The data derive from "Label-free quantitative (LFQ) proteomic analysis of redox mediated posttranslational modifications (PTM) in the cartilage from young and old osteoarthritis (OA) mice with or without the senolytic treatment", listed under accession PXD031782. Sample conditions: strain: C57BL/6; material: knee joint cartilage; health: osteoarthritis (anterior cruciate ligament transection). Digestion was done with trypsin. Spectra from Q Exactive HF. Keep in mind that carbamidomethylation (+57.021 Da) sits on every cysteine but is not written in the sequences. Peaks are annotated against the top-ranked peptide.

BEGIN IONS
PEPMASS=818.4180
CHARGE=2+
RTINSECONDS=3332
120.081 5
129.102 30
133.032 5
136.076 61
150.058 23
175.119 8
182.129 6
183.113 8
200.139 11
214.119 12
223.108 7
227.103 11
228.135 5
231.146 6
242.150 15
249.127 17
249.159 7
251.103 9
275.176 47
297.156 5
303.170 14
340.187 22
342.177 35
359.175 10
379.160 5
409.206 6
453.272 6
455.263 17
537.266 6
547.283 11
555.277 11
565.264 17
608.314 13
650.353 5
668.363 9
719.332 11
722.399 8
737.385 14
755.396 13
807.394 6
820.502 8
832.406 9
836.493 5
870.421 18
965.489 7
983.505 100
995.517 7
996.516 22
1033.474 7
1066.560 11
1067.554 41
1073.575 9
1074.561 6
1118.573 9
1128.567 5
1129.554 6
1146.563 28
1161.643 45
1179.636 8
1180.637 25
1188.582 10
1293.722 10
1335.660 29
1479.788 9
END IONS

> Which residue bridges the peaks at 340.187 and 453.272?
The distance between the peaks is 113.085, which fits the residue mass of leucine or isoleucine (L/I), 113.084.

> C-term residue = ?
Methionine, symbol M.

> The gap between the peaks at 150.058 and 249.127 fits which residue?
A difference of 99.069 is observed; it matches valine (V), residue mass 99.068.

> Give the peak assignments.
y1 150.058 | y2 249.127 | b3 340.187 | b4 453.272 | b6 668.363 | b7 755.396 | b9 983.505 | b10 1146.563 | y3-18 359.175 | b6-18 650.353 | b7-18 737.385 | b9-18 965.489 | b10-18 1128.567 | a10 1118.573 | PELSQ internal 555.277 | imm(Y) 136.076

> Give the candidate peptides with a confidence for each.
IPELSQSLDYIQVM
Assignment confidence: near certain
Close rivals: none found

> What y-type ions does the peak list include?
y1 and y2.

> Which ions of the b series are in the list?
b3, b4, b6, b7, b9 and b10.

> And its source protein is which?
Chitinase-like protein 3 (Chil3, O35744), residues 197 to 210 (other genes whose proteins hold it: 1).

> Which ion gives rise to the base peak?
Identity of m/z 983.505: b9 - the first 9 residues (IPELSQSLD), charge 1+.